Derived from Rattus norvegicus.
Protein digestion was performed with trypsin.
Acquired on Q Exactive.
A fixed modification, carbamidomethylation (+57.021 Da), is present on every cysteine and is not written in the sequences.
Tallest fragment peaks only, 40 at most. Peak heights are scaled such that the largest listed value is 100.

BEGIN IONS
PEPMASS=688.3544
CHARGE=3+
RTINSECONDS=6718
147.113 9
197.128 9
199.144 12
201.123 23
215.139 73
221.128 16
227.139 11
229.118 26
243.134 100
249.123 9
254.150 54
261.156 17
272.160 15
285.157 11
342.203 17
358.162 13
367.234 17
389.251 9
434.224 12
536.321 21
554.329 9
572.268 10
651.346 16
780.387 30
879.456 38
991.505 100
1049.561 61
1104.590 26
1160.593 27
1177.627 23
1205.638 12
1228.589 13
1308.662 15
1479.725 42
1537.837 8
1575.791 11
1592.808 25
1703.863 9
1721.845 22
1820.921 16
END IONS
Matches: {"LEVELGNMQGLVEDFKNK": 0.99}
Modified residues: none | Elemental formula: C90H147N23O30S | Precursor mass error: +0.4 ppm | Order not shown by the fragments: L1-E2, G6-N7, G10-L11
Marked peaks: 147.113 is y1, 201.123 is internal EV-CO, 215.139 is a2, 229.118 is internal EV, 243.134 is b2, 261.156 is y2, 285.157 is internal LGN, 342.203 is b3, 358.162 is internal EVE, 389.251 is y3, 536.321 is y4, 651.346 is y5, 780.387 is y6, 879.456 is y7, 1049.561 is y9, 1160.593 is y10-NH3, 1177.627 is y10, 1308.662 is y11, 1479.725 is y13, 1575.791 is y14-NH3, 1592.808 is y14, 1721.845 is y15, 1820.921 is y16